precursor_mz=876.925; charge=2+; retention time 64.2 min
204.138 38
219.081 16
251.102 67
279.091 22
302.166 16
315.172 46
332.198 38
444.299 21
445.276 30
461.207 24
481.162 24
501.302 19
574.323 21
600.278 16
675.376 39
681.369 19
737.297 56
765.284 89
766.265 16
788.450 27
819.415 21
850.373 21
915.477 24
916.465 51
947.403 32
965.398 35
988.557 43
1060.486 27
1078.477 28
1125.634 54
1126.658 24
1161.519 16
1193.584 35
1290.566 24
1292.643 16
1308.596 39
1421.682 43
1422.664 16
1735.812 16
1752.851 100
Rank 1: DYSDFHLSITELQGK [high]
Modified residues: none | Monoisotopic mass: 1751.8366 Da | Share of listed intensity explained: 72% | Backbone bonds with an ion: 10 of 14 | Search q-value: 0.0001 | Residues whose order the peaks leave open: Y2-D4, L7-S8, G14-K15
Peak assignments: y2 +GK at 204.138 | y3 +Q at 332.198 | y4 +L at 445.276 | y5 +E at 574.323 | y6 +T at 675.376 | y7 +I at 788.450 | y9 +LS at 988.557 | y10 +H at 1125.634 | y14²⁺ at 819.415 | b4 at 481.162 | b6 +FH at 765.284 | b8 +LS at 965.398 | b9 +I at 1078.477 | b11 +TE at 1308.596 | b12 +L at 1421.682 | y3-NH3 at 315.172 | b8-H2O at 947.403 | b9-H2O at 1060.486 | b10-H2O at 1161.519 | b11-H2O at 1290.566 | a2 at 251.102 | a6 at 737.297 | precursor at 1752.851

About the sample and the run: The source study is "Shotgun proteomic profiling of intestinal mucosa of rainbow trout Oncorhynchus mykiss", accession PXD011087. The sample originates from Oncorhynchus mykiss. Digestion of the proteins employed trypsin. Mass spectrometer used: TripleTOF 5600.